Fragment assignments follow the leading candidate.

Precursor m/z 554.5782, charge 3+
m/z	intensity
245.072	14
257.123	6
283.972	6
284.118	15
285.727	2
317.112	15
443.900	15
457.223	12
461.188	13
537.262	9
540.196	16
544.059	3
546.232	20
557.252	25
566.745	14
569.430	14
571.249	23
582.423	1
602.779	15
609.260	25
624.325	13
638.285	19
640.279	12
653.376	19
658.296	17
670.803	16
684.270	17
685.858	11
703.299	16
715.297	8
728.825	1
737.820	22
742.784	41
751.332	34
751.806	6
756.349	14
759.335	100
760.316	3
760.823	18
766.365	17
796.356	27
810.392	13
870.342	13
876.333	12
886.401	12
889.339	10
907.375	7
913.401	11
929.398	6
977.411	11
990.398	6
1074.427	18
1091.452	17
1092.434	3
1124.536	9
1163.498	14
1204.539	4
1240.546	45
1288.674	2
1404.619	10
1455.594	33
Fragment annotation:
571.25: y5
658.30: y6 +S
759.34: y7 +T
977.41: y9 +AM[+15.9949]
546.23: y10++ +N
1204.54: y11 +L
602.78: y11++
638.29: y12++ +A
1404.62: y13 +E
760.32: y14++ +D
756.35: b8
1091.45: b11 +M[+15.9949]TS
640.28: y6-H2O
889.34: y8-NH3
751.33: y14-H2O++
751.81: y14-NH3++
1074.43: b11-NH3
Best hit: AADEALNAM[+15.9949]TSN[+0.9840]GSHR
Posterior probability: 90%
Mass error: +1.0 ppm; Protein: Stromal interaction molecule 1 (STIM1, Q13586); Organism: Homo sapiens; Measured neutral mass: 1660.713 Da

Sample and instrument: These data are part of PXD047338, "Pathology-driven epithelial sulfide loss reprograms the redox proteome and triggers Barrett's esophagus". organism=Homo sapiens. The sample: material: esophageal biopsy. Protease used: trypsin. Which instrument? timsTOF Pro 2.